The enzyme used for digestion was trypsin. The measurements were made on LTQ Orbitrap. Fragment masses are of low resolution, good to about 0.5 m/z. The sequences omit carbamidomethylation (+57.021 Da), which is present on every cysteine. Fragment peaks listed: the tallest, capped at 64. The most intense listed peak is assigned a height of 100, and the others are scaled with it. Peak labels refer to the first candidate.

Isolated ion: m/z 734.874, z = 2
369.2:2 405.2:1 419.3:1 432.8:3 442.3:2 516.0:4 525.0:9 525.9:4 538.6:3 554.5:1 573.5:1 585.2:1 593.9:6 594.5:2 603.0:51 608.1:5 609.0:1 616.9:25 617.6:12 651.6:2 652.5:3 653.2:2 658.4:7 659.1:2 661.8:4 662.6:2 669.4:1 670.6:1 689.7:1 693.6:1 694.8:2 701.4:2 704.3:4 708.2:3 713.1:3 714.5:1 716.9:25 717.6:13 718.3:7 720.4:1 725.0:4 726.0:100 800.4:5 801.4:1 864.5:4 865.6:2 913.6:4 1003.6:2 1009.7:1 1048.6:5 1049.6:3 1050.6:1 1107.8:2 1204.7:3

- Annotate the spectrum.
  y11++ (603.0) | y6 (701.4) | p-H2O++ (726.0) | y7 (800.4) | y7 iso1 (801.4) | y8 (913.6) | y11 (1204.7)

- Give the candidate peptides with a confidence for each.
  YTPGHIVCVGTHK - 0.99

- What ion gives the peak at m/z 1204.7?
  The peak at m/z 1204.7 is the ion y11, which here means the last 11 residues (PGHIVCVGTHK), charge 1+.

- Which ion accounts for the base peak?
  The peak at m/z 726.0 is assigned to p-H2O++, which represents the whole peptide after loss of water.

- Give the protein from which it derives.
  Serine/threonine-protein kinase AKL1 (AKL1, P38080), residues 22 to 34.

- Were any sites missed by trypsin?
  No.